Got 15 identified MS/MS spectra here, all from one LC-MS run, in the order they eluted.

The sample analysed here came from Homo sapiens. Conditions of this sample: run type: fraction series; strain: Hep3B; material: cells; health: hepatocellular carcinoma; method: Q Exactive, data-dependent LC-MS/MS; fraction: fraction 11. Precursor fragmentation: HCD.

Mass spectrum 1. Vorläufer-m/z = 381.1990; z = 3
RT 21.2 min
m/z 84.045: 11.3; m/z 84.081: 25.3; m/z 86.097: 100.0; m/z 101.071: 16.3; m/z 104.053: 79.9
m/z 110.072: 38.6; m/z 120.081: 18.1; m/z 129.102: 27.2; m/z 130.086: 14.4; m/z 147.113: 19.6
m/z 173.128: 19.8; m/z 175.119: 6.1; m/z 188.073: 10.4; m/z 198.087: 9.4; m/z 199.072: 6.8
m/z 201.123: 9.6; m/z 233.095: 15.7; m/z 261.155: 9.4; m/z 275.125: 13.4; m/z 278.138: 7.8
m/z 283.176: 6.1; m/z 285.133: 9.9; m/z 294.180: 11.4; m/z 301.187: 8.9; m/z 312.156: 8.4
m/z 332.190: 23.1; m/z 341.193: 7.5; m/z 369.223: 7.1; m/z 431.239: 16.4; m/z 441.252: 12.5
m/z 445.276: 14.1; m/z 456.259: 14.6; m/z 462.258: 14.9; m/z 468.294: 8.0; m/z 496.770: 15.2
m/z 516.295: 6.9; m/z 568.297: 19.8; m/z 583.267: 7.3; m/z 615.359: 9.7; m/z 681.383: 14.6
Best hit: MESLIHHFK (0.99)
Annotation: 147.113 is y1 +K | 294.180 is y2 +F | 431.239 is y3 +H | 568.297 is y4 +H | 681.383 is y5 +I | 341.193 is y5++ | 441.252 is y7++ +SL | 129.102 is y1-H2O | 130.086 is y1-NH3 | 496.770 is y8-H2O++ | 233.095 is a2 | 173.128 is internal SL-CO | 201.123 is internal SL | 275.125 is internal HH | 285.133 is internal HF | 84.045 is immonium E-H2O | 84.081 is immonium K-NH3 | 86.097 is immonium L/I | 104.053 is immonium M | 110.072 is immonium H | 120.081 is immonium F

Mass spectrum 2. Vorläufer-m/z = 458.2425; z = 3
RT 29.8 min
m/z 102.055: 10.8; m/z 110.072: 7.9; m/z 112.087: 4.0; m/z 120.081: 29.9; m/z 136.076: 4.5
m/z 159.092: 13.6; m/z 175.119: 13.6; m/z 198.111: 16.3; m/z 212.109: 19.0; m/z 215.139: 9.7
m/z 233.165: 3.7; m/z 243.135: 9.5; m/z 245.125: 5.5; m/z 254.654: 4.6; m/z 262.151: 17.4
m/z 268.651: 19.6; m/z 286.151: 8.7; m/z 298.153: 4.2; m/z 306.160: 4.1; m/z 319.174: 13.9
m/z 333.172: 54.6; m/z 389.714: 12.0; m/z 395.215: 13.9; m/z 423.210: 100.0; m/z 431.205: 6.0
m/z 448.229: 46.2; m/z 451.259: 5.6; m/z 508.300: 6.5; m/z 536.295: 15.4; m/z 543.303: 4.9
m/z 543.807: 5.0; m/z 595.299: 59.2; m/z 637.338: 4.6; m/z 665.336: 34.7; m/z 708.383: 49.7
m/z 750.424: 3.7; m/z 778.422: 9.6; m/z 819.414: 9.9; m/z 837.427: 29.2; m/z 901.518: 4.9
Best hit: [Carbamyl]-LEHLELFWSR (0.90)
Annotation: 175.119 is y1 +R | 262.151 is y2 +S | 448.229 is y3 +W | 595.299 is y4 +F | 298.153 is y4++ | 708.383 is y5 +L | 837.427 is y6 +E | 245.125 is y2-NH3 | 431.205 is y3-NH3 | 819.414 is y6-H2O | 215.139 is internal LE-CO | 243.135 is internal LE | 102.055 is immonium E | 110.072 is immonium H | 112.087 is immonium R-NH3 | 120.081 is immonium F | 159.092 is immonium W

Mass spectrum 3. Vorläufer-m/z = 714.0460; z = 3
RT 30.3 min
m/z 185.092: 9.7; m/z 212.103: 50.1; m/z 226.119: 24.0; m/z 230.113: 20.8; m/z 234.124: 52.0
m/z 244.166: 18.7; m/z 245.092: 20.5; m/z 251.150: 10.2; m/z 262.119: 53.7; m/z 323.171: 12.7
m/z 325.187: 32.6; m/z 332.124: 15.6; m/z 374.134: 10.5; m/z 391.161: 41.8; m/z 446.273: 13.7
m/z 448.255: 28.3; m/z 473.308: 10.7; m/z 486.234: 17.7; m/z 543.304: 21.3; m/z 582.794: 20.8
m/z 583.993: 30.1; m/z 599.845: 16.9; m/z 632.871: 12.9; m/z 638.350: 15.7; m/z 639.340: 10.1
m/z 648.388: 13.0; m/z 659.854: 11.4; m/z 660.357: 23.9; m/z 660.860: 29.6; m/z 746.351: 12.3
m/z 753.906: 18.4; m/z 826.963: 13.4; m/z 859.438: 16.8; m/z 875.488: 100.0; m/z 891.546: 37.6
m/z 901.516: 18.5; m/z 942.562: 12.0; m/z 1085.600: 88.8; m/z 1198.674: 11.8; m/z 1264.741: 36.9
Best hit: NFEPPQYPYIPAHITKPK (0.90)
Annotation: 244.166 is y2 +PK | 473.308 is y4 +TK | 891.546 is y8 | 446.273 is y8++ | 1264.741 is y11 +PYI | 632.871 is y11++ | 826.963 is y14++ +PQY | 875.488 is y15++ +P | 583.993 is y15+++ | 262.119 is b2 +NF | 391.161 is b3 +E | 245.092 is b2-NH3 | 374.134 is b3-NH3 | 234.124 is a2 | 226.119 is internal PQ | 251.150 is internal HI | 323.171 is internal PPQ | 486.234 is internal PPQY | 746.351 is internal PPQYPY

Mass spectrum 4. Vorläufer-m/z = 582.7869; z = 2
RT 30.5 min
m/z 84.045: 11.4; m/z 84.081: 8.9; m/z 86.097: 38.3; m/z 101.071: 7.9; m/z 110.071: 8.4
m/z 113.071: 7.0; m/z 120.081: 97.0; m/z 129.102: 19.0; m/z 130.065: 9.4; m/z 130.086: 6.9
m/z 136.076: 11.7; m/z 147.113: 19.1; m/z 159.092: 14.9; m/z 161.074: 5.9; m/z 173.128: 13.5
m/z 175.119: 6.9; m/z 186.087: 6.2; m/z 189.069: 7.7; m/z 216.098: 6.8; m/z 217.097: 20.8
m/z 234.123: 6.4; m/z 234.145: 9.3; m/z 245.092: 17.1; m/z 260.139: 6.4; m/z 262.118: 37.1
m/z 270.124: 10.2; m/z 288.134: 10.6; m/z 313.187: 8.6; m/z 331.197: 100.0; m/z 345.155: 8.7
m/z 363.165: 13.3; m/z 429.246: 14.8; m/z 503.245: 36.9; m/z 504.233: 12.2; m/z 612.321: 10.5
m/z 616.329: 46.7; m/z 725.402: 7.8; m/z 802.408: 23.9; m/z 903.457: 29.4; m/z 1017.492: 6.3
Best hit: FNTWLGDPSK (0.99)
Annotation: 147.113 is y1 +K | 234.145 is y2 +S | 331.197 is y3 +P | 503.245 is y5 +GD | 616.329 is y6 +L | 802.408 is y7 +W | 903.457 is y8 +T | 1017.492 is y9 +N | 262.118 is b2 +FN | 363.165 is b3 +T | 129.102 is y1-H2O | 130.086 is y1-NH3 | 313.187 is y3-H2O | 245.092 is b2-NH3 | 345.155 is b3-H2O | 234.123 is a2 | 216.098 is internal NT | 260.139 is internal TW-CO | 270.124 is internal TW-H2O | 288.134 is internal TW | 84.081 is immonium K-NH3 | 86.097 is immonium L/I | 120.081 is immonium F | 159.092 is immonium W

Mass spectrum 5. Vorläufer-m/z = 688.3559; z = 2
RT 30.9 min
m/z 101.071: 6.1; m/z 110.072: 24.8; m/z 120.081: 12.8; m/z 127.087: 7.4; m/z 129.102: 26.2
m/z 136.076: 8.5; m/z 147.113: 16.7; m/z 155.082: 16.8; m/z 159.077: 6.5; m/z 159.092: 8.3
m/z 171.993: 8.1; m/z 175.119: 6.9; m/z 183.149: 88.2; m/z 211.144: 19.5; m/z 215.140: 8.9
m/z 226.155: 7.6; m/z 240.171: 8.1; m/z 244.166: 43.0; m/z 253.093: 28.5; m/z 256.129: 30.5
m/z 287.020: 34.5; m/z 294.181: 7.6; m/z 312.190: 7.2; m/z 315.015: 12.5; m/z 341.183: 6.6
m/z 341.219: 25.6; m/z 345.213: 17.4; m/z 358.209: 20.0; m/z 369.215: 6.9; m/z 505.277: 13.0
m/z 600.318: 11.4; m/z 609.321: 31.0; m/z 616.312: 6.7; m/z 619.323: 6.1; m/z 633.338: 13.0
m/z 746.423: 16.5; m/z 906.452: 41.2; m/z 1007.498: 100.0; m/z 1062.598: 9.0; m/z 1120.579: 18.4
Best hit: TGPITC[Carbamidomethyl]LQFNPK (0.99)
Annotation: 147.113 is y1 +K | 244.166 is y2 +P | 358.209 is y3 +N | 505.277 is y4 +F | 633.338 is y5 +Q | 746.423 is y6 +L | 906.452 is y7 +C[Carbamidomethyl] | 1007.498 is y8 +T | 1120.579 is y9 +I | 609.321 is y10++ +P | 159.077 is b2 +TG | 256.129 is b3 +P | 369.215 is b4 +I | 129.102 is y1-H2O | 226.155 is y2-H2O | 341.183 is y3-NH3 | 616.312 is y5-NH3 | 600.318 is y10-H2O++ | 341.219 is a4 | 127.087 is internal GP-CO | 155.082 is internal GP | 183.149 is internal PI-CO | 211.144 is internal PI | 215.140 is internal IT | 294.181 is internal PIT-H2O | 312.190 is internal PIT | 101.071 is immonium Q | 120.081 is immonium F

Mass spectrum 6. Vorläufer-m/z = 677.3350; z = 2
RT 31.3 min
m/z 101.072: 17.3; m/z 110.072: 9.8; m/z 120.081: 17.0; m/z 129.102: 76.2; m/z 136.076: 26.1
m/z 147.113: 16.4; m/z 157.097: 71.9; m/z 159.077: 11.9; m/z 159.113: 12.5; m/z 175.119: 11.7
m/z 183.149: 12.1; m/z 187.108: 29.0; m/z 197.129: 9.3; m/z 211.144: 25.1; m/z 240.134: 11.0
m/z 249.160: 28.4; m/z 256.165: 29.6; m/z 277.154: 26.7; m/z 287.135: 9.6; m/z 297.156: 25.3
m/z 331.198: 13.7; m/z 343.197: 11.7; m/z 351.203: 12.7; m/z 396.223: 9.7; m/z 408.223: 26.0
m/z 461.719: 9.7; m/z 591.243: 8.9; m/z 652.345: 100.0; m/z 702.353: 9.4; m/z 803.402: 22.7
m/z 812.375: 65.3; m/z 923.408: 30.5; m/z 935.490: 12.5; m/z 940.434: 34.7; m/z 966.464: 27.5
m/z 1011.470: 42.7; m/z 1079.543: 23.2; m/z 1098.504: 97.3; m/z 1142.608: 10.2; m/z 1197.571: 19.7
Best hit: GVVSAQC[Carbamidomethyl]PFGGFK (0.99)
Annotation: 147.113 is y1 +K | 351.203 is y3 +GF | 408.223 is y4 +G | 652.345 is y6 +PF | 812.375 is y7 +C[Carbamidomethyl] | 940.434 is y8 +Q | 1011.470 is y9 +A | 1098.504 is y10 +S | 1197.571 is y11 +V | 157.097 is b2 +GV | 256.165 is b3 +V | 343.197 is b4 +S | 277.154 is y2-NH3 | 923.408 is y8-NH3 | 396.223 is b5-H2O | 129.102 is a2 | 159.077 is internal SA | 159.113 is internal VS-CO | 187.108 is internal VS | 287.135 is internal SAQ | 101.072 is immonium Q | 120.081 is immonium F

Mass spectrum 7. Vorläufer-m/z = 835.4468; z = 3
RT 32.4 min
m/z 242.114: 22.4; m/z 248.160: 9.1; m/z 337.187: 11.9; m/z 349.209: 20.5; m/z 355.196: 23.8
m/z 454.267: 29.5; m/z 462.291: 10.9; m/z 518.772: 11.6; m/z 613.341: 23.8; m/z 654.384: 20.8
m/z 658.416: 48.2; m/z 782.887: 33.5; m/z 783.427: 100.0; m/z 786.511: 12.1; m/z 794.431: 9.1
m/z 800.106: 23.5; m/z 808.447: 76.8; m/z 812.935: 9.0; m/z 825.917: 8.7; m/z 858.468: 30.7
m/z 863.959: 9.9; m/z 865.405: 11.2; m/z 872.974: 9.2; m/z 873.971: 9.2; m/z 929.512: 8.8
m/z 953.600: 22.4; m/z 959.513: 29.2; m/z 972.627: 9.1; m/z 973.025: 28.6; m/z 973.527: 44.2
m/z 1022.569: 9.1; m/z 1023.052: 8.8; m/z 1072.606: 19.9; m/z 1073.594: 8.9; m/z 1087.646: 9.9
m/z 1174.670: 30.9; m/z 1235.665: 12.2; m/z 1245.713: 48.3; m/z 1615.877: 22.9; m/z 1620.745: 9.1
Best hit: [Acetyl]-M[Oxidation]GTLVSLEPSSVASDVSKPVLTTK (0.99)
Annotation: 248.160 is y2 +TK | 349.209 is y3 +T | 462.291 is y4 +L | 658.416 is y6 +PV | 786.511 is y7 +K | 972.627 is y9 +VS | 1087.646 is y10 +D | 1174.670 is y11 +S | 1245.713 is y12 +A | 1615.877 is y16 | 808.447 is y16++ | 872.974 is y17++ +E | 929.512 is y18++ +L | 973.025 is y19++ +S | 1022.569 is y20++ +V | 863.959 is y17-H2O++ | 973.527 is y19++ iso1

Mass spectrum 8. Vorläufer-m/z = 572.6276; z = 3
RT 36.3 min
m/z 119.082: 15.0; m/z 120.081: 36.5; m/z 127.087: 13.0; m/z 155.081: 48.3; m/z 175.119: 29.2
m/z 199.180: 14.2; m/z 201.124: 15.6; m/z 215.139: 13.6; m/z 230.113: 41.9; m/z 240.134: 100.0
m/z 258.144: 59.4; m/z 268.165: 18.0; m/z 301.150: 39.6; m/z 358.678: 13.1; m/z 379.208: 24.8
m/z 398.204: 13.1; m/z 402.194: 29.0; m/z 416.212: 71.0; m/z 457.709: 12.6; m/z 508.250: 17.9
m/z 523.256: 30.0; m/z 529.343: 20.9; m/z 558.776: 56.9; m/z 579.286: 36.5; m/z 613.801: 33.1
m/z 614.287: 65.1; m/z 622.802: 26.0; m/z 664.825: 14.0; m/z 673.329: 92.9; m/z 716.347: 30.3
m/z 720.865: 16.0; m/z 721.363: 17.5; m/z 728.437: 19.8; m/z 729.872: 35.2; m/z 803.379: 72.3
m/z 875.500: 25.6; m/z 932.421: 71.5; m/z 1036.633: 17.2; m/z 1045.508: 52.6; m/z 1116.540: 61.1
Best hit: GSLLTQALESHAEGFR (0.99)
Annotation: 175.119 is y1 +R | 379.208 is y3 +GF | 508.250 is y4 +E | 579.286 is y5 +A | 716.347 is y6 +H | 358.678 is y6++ | 803.379 is y7 +S | 402.194 is y7++ | 932.421 is y8 +E | 1045.508 is y9 +L | 523.256 is y9++ | 1116.540 is y10 +A | 558.776 is y10++ | 622.802 is y11++ +Q | 673.329 is y12++ +T | 729.872 is y13++ +L | 258.144 is b3 +GSL | 457.709 is y8-H2O++ | 613.801 is y11-H2O++ | 614.287 is y11-NH3++ | 720.865 is y13-H2O++ | 721.363 is y13-NH3++ | 240.134 is b3-H2O | 201.124 is internal SL | 215.139 is internal LT | 230.113 is internal TQ | 301.150 is internal TQA | 120.081 is immonium F

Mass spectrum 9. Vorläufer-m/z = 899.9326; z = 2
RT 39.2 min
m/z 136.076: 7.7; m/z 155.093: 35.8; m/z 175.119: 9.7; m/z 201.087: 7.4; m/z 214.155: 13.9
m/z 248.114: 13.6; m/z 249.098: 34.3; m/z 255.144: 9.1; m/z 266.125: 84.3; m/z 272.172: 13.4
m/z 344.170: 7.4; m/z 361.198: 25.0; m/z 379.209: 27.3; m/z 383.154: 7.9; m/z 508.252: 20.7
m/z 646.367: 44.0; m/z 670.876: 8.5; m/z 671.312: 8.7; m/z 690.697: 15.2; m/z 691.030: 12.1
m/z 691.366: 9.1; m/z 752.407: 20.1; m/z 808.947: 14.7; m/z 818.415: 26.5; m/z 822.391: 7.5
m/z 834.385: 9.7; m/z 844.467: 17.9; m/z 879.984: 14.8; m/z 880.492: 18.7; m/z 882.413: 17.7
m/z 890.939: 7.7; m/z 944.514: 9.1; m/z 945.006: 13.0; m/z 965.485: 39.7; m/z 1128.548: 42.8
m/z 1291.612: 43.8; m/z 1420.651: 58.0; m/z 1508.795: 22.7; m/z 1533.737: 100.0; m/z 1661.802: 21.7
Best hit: HQIEYYFGDFNLPR (0.99)
Annotation: 175.119 is y1 +R | 272.172 is y2 +P | 646.367 is y5 +FNL | 818.415 is y7 +GD | 965.485 is y8 +F | 1128.548 is y9 +Y | 1291.612 is y10 +Y | 1420.651 is y11 +E | 1533.737 is y12 +I | 1661.802 is y13 +Q | 266.125 is b2 +HQ | 379.209 is b3 +I | 508.252 is b4 +E | 671.312 is b5 +Y | 834.385 is b6 +Y | 255.144 is y2-NH3 | 822.391 is y13-H2O++ | 248.114 is b2-H2O | 249.098 is b2-NH3 | 361.198 is b3-H2O | 136.076 is immonium Y

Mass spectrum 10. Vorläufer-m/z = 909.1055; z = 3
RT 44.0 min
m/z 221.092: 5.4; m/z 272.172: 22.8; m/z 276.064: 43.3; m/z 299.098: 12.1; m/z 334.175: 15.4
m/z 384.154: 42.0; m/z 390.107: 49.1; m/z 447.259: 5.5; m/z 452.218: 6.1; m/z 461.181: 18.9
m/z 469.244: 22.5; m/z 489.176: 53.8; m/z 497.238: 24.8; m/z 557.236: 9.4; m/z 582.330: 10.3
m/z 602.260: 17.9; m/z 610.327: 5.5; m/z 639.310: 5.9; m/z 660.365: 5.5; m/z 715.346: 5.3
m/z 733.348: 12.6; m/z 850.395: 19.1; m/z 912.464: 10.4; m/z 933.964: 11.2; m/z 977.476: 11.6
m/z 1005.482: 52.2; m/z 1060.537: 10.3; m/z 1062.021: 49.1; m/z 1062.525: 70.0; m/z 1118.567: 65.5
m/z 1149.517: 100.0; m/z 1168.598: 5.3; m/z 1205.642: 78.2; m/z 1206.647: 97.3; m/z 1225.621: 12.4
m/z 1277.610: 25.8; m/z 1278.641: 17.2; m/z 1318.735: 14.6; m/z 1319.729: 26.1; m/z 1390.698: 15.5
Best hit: DC[Carbamidomethyl]NVILGSAQEFLKPSDSFSAGEPR with an M+1 precursor (0.90)
Annotation: 272.172 is y2 +PR | 1149.517 is y11 | 1277.610 is y12 +K | 639.310 is y12++ | 1390.698 is y13 +L | 1005.482 is y19++ | 1062.021 is y20++ +L | 1118.567 is y21++ +I | 276.064 is b2 +DC[Carbamidomethyl] | 390.107 is b3 +N | 489.176 is b4 +V | 602.260 is b5 +I | 715.346 is b6 +L | 461.181 is a4 | 1062.525 is y20++ iso1
Probably co-isolated: YGYILPDITKDELFK/2 at m/z 907.98, with 221.092 is b2 | 384.154 is b3 | 497.238 is b4 | 610.327 is b5 | 1205.642 is y10

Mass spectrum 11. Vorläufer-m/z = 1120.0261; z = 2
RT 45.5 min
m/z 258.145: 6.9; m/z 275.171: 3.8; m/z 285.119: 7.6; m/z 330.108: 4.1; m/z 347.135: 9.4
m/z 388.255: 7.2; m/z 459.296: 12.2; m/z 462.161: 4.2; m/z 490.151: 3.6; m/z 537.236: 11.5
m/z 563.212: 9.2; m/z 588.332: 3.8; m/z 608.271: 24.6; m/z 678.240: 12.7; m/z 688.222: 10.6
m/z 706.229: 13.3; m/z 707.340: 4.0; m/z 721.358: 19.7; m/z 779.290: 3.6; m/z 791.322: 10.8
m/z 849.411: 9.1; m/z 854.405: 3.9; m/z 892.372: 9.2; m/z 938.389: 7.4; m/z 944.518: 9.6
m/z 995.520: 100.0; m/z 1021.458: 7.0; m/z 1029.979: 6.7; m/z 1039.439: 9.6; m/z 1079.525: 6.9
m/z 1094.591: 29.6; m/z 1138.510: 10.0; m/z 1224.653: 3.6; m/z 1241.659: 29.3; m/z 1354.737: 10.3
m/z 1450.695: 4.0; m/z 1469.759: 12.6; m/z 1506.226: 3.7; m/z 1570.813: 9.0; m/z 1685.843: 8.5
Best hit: [Acetyl]-M[Oxidation]SNYDTDLFVPYFEAIQK (0.90)
Annotation: 275.171 is y2 +QK | 388.255 is y3 +I | 459.296 is y4 +A | 588.332 is y5 +E | 995.520 is y8 +PYF | 1094.591 is y9 +V | 1241.659 is y10 +F | 1354.737 is y11 +L | 1469.759 is y12 +D | 1570.813 is y13 +T | 1685.843 is y14 +D | 258.145 is y2-NH3 | 537.236 is internal PYFE | 608.271 is internal PYFEA | 721.358 is internal PYFEAI

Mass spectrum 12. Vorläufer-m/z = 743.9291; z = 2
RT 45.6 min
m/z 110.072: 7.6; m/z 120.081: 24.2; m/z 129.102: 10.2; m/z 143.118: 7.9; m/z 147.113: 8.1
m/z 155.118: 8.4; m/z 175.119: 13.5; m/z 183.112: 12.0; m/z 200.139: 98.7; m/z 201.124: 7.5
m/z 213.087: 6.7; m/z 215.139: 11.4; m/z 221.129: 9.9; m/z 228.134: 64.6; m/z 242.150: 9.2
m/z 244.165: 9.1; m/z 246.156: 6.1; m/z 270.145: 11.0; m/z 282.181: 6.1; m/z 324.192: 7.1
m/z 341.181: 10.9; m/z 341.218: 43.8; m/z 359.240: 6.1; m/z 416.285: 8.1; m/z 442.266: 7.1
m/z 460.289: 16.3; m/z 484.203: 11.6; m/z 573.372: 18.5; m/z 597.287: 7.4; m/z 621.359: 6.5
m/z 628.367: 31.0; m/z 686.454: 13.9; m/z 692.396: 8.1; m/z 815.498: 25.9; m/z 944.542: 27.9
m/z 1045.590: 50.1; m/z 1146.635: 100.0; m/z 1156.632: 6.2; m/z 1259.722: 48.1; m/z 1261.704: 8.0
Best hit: NLLTTEEILTLAR (0.99)
Annotation: 175.119 is y1 +R | 246.156 is y2 +A | 359.240 is y3 +L | 460.289 is y4 +T | 573.372 is y5 +L | 686.454 is y6 +I | 815.498 is y7 +E | 944.542 is y8 +E | 1045.590 is y9 +T | 1146.635 is y10 +T | 1259.722 is y11 +L | 228.134 is b2 +NL | 341.218 is b3 +L | 442.266 is b4 +T | 621.359 is y11-H2O++ | 324.192 is b3-NH3 | 200.139 is a2 | 215.139 is internal LT

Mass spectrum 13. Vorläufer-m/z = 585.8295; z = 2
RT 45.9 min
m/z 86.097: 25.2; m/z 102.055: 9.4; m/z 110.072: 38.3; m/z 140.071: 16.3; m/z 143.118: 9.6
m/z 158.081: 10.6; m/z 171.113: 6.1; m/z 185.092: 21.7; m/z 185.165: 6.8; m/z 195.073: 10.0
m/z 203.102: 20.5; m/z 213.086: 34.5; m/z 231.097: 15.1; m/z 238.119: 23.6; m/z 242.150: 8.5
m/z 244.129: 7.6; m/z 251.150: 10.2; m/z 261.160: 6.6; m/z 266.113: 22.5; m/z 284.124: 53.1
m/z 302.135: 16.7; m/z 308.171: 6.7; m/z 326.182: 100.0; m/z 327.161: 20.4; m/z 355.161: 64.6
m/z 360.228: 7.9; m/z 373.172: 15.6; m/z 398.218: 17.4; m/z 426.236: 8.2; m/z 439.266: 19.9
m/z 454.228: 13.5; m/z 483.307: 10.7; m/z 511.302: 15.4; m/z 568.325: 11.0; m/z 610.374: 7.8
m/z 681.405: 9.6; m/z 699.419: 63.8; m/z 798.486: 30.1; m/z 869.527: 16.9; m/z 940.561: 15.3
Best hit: ETAAVIFLHGL (0.99)
Annotation: 326.182 is y3 +HGL | 439.266 is y4 +L | 699.419 is y6 +IF | 798.486 is y7 +V | 869.527 is y8 +A | 940.561 is y9 +A | 231.097 is b2 +ET | 302.135 is b3 +A | 373.172 is b4 +A | 171.113 is y2-H2O | 308.171 is y3-H2O | 213.086 is b2-H2O | 284.124 is b3-H2O | 355.161 is b4-H2O | 454.228 is b5-H2O | 102.055 is a1 | 203.102 is a2 | 242.150 is internal AAV | 244.129 is internal TAA | 251.150 is internal LH | 261.160 is internal IF | 360.228 is internal VIF | 398.218 is internal FLH | 511.302 is internal IFLH | 86.097 is immonium L/I | 110.072 is immonium H

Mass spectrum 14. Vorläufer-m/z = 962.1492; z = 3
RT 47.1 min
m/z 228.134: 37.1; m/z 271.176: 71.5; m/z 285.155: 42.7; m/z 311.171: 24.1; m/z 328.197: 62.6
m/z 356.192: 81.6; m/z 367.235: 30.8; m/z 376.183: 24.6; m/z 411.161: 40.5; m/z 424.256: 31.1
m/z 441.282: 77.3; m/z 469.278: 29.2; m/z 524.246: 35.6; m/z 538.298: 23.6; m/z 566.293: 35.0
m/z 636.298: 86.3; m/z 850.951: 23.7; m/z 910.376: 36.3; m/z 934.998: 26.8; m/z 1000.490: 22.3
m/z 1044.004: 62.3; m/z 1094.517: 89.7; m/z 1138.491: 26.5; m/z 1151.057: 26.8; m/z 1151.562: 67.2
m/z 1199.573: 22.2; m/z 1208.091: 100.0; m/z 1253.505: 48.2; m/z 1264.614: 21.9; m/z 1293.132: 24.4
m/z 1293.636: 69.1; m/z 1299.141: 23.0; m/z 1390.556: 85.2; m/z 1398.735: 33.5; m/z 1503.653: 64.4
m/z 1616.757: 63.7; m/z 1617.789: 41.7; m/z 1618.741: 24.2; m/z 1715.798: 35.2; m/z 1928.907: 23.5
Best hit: AGGLGINLTSANVVILHDIDC[Carbamidomethyl]NPYNDK with an M+1 precursor (0.90)
Annotation: 376.183 is y3 +NDK | 636.298 is y5 +PY | 910.376 is y7 +C[Carbamidomethyl]N | 1138.491 is y9 +ID | 1253.505 is y10 +D | 1390.556 is y11 +H | 1503.653 is y12 +L | 1616.757 is y13 +I | 1715.798 is y14 +V | 1928.907 is y16 +NV | 1000.490 is y17++ +A | 1044.004 is y18++ +S | 1094.517 is y19++ +T | 1151.057 is y20++ +L | 1208.091 is y21++ +N | 1264.614 is y22++ +I | 1293.132 is y23++ +G | 356.192 is b5 | 469.278 is b6 +I | 1199.573 is y21-NH3++ | 566.293 is b7-NH3 | 328.197 is a5 | 441.282 is a6 | 228.134 is internal IN | 285.155 is internal GIN | 1151.562 is y20++ iso1 | 1293.636 is y23++ iso1

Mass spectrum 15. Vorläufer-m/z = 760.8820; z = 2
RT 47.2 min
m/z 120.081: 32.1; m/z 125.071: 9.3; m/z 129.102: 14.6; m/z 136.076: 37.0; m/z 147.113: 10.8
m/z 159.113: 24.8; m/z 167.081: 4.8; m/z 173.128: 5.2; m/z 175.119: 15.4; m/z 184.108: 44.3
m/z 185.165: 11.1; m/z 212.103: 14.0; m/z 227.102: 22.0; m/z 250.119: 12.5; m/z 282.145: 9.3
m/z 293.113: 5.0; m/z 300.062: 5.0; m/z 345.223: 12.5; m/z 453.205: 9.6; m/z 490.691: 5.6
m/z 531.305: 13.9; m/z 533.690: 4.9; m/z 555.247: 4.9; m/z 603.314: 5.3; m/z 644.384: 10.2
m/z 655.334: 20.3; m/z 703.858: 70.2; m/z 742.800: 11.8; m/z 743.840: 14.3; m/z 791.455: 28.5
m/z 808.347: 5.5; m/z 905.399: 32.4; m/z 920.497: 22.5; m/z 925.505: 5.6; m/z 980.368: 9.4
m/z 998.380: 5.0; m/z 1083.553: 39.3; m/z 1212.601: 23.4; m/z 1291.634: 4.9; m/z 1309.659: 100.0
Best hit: NPPEYEFLWGLR (0.99)
Annotation: 175.119 is y1 +R | 345.223 is y3 +GL | 531.305 is y4 +W | 644.384 is y5 +L | 791.455 is y6 +F | 920.497 is y7 +E | 1083.553 is y8 +Y | 1212.601 is y9 +E | 1309.659 is y10 +P | 655.334 is y10++ | 703.858 is y11++ +P | 212.103 is b2 +NP | 1291.634 is y10-H2O | 184.108 is a2 | 227.102 is internal PE | 293.113 is internal EY | 120.081 is immonium F | 136.076 is immonium Y